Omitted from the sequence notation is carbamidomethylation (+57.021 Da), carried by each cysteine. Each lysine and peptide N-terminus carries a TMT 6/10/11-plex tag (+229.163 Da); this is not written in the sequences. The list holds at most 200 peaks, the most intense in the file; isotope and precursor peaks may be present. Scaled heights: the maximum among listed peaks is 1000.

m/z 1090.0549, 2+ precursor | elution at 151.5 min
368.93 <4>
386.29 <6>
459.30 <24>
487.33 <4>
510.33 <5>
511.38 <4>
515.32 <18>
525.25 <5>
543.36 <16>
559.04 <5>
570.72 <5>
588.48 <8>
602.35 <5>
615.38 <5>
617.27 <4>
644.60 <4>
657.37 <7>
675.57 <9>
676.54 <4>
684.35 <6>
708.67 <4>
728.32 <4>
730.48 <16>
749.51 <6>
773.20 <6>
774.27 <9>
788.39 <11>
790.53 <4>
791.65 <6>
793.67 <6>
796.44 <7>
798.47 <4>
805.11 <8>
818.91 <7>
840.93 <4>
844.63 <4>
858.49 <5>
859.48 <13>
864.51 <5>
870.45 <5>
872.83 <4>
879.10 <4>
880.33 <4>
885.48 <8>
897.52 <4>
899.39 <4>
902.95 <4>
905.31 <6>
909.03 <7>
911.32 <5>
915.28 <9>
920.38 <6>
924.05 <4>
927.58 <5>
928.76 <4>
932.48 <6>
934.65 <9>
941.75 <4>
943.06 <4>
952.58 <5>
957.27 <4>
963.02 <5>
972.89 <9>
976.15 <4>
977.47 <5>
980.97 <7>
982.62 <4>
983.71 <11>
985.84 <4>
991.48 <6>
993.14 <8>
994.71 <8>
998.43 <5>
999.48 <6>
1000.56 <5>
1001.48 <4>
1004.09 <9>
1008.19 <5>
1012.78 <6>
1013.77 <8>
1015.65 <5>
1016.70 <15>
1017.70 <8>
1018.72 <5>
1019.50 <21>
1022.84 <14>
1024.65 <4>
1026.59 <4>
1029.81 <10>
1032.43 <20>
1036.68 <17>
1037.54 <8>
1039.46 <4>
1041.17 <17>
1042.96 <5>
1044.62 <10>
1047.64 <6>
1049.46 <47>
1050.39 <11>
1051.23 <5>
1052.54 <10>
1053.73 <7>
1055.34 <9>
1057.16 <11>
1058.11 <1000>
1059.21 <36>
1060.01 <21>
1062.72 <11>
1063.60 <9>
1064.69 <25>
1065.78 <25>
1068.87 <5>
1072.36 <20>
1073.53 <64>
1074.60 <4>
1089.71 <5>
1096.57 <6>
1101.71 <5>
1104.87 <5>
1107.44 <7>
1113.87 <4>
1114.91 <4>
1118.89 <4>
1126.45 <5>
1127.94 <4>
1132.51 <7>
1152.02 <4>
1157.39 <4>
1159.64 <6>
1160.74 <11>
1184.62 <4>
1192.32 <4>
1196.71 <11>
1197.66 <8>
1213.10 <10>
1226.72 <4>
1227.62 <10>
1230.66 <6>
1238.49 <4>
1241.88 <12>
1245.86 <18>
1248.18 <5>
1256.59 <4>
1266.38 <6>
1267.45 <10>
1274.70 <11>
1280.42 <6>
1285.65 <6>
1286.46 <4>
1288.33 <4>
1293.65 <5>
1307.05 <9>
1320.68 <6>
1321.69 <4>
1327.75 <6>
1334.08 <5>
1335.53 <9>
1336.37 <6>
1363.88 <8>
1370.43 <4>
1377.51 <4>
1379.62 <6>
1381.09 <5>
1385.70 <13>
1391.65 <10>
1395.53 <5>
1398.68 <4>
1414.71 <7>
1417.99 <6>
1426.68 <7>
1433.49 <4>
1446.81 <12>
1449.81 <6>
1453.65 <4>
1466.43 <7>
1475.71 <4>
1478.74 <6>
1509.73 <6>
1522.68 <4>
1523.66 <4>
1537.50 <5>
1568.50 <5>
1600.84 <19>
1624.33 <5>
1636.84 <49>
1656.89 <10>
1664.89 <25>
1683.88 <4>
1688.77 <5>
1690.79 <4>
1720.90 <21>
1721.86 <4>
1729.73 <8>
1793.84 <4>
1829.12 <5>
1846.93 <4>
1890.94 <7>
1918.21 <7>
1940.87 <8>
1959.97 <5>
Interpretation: GVESQGM[Oxidation]LLCASIEGINR
Assignment confidence: 0.90
Modifications: oxidation on M7; Explained intensity: 3%; Species: Homo sapiens; Observed mass: 2178.095 Da; Stretches of unproven order: G1-E3, S4-E14, G15-R18
Peaks accounted for: 459.30 -> y4; 1664.89 -> y15; 1720.90 -> b14; 1721.86 -> b14 isotope

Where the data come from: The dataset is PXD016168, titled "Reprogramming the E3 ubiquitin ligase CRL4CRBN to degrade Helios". The sample under study is from Homo sapiens. The sample: run type: fraction series; strain: Jurkat; material: cells; health: T-cell acute lymphoblastic leukemia cell line; time: 4 hours; tmt channels: vehicle (DMSO) x3, ALV1 1 µM, ALV2 1 µM; fraction: 24. Cleavage enzyme: trypsin. These are CID spectra acquired on Orbitrap Fusion Lumos. Fragment masses are of low resolution, good to about 0.5 m/z.